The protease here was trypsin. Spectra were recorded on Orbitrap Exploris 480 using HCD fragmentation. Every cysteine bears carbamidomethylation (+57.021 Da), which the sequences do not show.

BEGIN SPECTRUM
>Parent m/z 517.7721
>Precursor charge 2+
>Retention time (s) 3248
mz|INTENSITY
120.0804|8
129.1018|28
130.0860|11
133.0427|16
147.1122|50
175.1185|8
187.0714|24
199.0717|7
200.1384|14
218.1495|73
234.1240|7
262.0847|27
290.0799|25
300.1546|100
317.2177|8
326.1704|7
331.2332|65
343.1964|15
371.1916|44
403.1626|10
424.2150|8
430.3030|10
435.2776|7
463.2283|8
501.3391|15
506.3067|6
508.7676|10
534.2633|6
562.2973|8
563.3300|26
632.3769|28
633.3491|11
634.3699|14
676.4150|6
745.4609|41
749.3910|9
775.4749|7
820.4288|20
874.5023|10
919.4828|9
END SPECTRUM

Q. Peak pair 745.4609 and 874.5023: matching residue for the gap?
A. The interval measures 129.0414 and matches glutamate (E), residue mass 129.0426.

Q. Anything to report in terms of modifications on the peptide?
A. Nope.

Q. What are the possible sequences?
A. CELMALGLK (confidence 99%)

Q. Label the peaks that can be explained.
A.
129.1018: y1-H2O
130.0860: y1-NH3
133.0427: a1
147.1122: y1
262.0847: a2
290.0799: b2
317.2177: y3
403.1626: b3
430.3030: y4
501.3391: y5
508.7676: prec-H2O²⁺
632.3769: y6
745.4609: y7
874.5023: y8
Likely also present: APVEHVVADAGAFLR (3+, m/z 517.95): y1 175.1185, y4 506.3067, b5 534.2633, y5 563.3300, y7 749.3910, y8 820.4288